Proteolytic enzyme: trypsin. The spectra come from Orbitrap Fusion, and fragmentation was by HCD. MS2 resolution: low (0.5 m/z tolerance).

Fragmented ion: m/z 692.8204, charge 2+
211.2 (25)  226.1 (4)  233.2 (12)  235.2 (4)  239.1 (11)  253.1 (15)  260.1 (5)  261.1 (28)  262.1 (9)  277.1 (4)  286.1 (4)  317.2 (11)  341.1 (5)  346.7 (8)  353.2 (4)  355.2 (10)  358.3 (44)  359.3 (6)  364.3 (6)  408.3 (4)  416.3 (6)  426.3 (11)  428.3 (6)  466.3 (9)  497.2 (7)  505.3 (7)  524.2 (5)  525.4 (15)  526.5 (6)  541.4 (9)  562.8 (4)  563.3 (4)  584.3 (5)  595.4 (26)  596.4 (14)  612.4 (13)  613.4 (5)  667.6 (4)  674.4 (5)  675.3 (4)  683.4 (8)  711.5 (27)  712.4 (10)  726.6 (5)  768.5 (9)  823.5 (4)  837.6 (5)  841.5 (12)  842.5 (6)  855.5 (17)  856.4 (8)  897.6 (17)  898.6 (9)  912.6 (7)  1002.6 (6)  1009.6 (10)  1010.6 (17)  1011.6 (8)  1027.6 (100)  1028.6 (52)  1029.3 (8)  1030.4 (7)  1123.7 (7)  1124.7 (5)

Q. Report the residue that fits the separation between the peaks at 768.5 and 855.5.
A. The gap amounts to 87.0; the matching residue is serine (S) at residue mass 87.0.

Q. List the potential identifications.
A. WPGAEAVGSGDPLE
ID confidence: 0.99

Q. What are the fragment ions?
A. 261.1 y_2 +LE, 358.3 y_3 +P, 674.4 y_7, 541.4 b_5, 612.4 b_6 +A, 711.5 b_7 +V, 768.5 b_8 +G, 855.5 b_9 +S, 912.6 b_10 +G, 1027.6 b_11 +D, 595.4 b_6-NH3, 837.6 b_9-H2O, 1009.6 b_11-H2O, 584.3 a_6, 359.3 y_3 M+1, 613.4 b_6 M+1, 712.4 b_7 M+1, 856.4 b_9 M+1, 1028.6 b_11 M+1

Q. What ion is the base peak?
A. m/z 1027.6 represents b_11, namely the first 11 residues (WPGAEAVGSGD), charge 1+.

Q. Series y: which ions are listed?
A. y2, y3 and y7.

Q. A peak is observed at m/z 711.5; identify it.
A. Assignment for m/z 711.5: b_7, i.e. the first 7 residues (WPGAEAV), charge 1+.